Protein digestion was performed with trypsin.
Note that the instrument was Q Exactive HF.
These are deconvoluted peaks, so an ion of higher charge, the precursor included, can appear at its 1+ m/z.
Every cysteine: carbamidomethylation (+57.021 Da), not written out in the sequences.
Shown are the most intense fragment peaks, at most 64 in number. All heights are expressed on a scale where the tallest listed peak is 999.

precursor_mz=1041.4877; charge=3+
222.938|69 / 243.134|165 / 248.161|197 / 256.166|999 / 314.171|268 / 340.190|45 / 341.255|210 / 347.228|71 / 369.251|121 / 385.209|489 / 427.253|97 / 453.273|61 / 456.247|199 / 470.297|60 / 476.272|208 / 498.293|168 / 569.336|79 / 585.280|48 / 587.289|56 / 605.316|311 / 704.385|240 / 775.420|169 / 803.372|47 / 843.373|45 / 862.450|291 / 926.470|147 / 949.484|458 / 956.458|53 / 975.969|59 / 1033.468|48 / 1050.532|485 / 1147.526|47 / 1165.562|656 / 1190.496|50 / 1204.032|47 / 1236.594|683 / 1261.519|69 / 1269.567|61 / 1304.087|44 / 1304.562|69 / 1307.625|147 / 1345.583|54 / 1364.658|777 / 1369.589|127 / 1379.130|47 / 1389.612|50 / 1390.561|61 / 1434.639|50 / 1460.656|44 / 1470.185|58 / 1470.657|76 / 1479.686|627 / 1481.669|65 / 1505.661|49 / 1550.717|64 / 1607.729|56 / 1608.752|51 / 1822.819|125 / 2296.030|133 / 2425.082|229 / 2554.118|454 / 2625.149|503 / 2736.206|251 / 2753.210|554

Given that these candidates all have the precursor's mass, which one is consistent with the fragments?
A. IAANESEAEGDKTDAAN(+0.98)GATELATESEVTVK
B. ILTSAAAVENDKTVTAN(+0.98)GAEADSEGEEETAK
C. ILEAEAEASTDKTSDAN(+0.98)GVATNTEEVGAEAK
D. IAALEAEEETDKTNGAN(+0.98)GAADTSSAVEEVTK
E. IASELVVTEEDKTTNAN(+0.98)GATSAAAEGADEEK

Answer D: IAALEAEEETDKTNGAN(+0.98)GAADTSSAVEEVTK.

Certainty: 0.98
Peak annotations: 243.13: int(LE) | 248.16: y2 | 256.17: b3 | 314.17: int(ALE) | 341.26: a4 | 347.23: y3 | 369.25: b4 | 385.21: int(AALE) | 470.30: a5 | 476.27: y4 | 498.29: b5 | 569.34: b6 | 605.32: y5 | 704.39: y6 | 775.42: y7 | 862.45: y8 | 949.48: y9 | 956.46: b9 | 975.97: y20^2 | 1033.47: y21^2 | 1050.53: y10 | 1165.56: y11 | 1204.03: y24-H2O^2 | 1236.59: y12 | 1304.09: y26-H2O^2 | 1304.56: y26-NH3^2 | 1307.63: y13 | 1364.66: y14 | 1460.66: y29-H2O^2 | 1479.69: y15 | 1550.72: y16 | 1607.73: y17 | 1822.82: y19 | 2296.03: y23 | 2425.08: y24 | 2554.12: y25 | 2625.15: y26 | 2736.21: y27-H2O